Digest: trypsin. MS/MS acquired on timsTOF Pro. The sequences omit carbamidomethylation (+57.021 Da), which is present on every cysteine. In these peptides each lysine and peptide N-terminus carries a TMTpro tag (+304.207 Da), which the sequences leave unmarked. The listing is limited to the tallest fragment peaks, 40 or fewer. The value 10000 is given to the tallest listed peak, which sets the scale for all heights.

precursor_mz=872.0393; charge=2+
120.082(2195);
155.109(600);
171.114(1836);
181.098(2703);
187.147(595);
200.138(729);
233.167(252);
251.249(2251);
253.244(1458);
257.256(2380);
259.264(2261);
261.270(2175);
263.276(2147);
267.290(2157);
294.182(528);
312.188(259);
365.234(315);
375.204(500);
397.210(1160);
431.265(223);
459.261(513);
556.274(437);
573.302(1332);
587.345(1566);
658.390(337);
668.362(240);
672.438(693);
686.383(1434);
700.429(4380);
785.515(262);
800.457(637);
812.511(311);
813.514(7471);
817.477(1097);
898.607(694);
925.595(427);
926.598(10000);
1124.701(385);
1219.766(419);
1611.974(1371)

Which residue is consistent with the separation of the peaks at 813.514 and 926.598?
The spacing comes out at 113.084. That corresponds to leucine or isoleucine (L/I), residue mass 113.084.

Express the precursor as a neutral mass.
By the relation M = (m/z − 1.00728) × 2, M is 1742.064 Da.

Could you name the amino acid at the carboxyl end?
Leucine or isoleucine, L/I.

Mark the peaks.
817.477 [y7+] | 587.345 [b3+] | 700.429 [b4+] | 813.514 [b5+] | 926.598 [b6+] | 1124.701 [b8+] | 1611.974 [b12+] | 800.457 [y7-NH3+] | 1219.766 [b9-H2O+] | 672.438 [a4+] | 785.515 [a5+] | 898.607 [a6+] | 294.182 [int IPT-H2O] | 312.188 [int IPT] | 375.204 [int LFN] | 459.261 [int PTLF] | 573.302 [int PTLFN] | 686.383 [int PTLFNL] | 120.082 [imm. F]

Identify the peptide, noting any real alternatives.
GPQILIPTLFNLL
Estimated probability: 99%

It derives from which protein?
HEAT repeat-containing protein 1 (Heatr1, A0A8C2MP98), residues 1222 to 1234.

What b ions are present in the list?
b3, b4, b5, b6, b8 and b12.